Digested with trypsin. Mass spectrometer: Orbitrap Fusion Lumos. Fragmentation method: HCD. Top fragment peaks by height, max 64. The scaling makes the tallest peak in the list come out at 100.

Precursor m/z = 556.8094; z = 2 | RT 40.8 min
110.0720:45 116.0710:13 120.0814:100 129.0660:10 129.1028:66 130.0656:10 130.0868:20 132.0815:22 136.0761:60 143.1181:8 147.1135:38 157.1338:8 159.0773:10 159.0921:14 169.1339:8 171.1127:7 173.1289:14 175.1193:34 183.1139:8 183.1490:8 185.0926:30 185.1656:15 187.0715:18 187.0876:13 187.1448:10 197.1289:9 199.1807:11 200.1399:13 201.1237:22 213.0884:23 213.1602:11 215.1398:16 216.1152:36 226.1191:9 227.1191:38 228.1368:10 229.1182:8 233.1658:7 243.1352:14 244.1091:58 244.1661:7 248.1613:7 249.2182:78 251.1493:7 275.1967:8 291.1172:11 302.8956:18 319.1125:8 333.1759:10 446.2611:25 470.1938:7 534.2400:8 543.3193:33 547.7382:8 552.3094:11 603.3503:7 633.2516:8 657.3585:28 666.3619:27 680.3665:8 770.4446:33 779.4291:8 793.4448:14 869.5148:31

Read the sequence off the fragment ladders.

A precursor at m/z 556.8094 with charge 2+ means a neutral mass of 1111.604 Da.

From a start of water plus a proton (19.018), the y ions read from the C-terminal end:
y1 147.1135: +128.0957 = K
y? 333.1759: +186.0624 = possibly W, or A + D, or E + G (order not shown)
y? 446.2611: +113.0852 = L/I
y? 543.3193: +97.0582 = P
y? 657.3585: +114.0392 = N
y? 770.4446: +113.0861 = L/I
y? 869.5148: +99.0702 = V
Subtract the last y ion from the whole peptide (MH+): 243.10 = possibly D + Q, or E + N, or G + W (order not shown)

That gives <243.10>VLNPL<186.0624>K; these steps do not settle the rest. Mass does not tell L from I, so L stands for either.

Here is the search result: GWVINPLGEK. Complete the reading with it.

GW weighs 243.101, for the gap of 243.10.
GE weighs 186.064, for the gap of 186.0624.
The whole peptide comes to 1111.603 Da, against 1111.604 measured.

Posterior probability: 99%
Peak labels: 147.11 y1 | 333.18 y3 | 446.26 y4 | 543.32 y5 | 657.36 y6 | 770.44 y7 | 869.51 y8 | 244.11 b2 | 129.10 y1-H2O | 130.09 y1-NH3 | 216.12 a2 | 159.09 imm(W)